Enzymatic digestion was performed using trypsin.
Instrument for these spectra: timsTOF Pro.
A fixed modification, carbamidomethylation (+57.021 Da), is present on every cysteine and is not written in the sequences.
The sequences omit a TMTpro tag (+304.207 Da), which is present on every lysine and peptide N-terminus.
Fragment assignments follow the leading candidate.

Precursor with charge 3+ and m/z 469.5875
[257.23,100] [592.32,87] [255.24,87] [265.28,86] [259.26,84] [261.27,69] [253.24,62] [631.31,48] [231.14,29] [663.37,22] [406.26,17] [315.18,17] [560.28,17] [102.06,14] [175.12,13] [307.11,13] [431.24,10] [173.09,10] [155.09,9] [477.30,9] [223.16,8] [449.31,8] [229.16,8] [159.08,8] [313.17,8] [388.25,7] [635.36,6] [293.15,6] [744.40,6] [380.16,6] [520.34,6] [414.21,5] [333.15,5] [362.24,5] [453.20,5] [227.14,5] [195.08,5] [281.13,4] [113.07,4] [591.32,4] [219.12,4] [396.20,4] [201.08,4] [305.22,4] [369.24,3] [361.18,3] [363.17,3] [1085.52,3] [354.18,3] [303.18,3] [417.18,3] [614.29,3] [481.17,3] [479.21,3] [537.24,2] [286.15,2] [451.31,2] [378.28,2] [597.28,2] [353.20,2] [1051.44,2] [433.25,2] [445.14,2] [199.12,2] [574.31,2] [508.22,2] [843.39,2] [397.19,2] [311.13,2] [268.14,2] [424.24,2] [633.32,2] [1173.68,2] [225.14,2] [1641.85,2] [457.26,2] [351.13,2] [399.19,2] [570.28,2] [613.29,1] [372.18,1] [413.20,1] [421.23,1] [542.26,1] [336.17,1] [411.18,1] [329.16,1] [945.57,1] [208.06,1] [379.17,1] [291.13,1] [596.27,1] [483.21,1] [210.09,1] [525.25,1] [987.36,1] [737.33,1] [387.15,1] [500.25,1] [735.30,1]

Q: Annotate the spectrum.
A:
y2+	303.18
y3+	431.24
y4+	560.28
y5+	631.31
y6+	744.40
b1+	406.26
b2+	477.30
b3+	592.32
b4+	663.37
y2-NH3+	286.15
y3-NH3+	414.21
y4-H2O+	542.26
y5-NH3+	614.29
b3-H2O+	574.31
a2+	449.31

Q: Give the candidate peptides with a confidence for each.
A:
1. TADALAEQQR: 0.99

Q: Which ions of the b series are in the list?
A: b1, b2, b3 and b4.

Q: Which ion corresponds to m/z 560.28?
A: m/z: 560.28 | Ion: y4+ | Description: the last 4 residues (EQQR), charge 1+

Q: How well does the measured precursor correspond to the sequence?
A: The computed m/z is 469.5901; the error is therefore -5.6 ppm.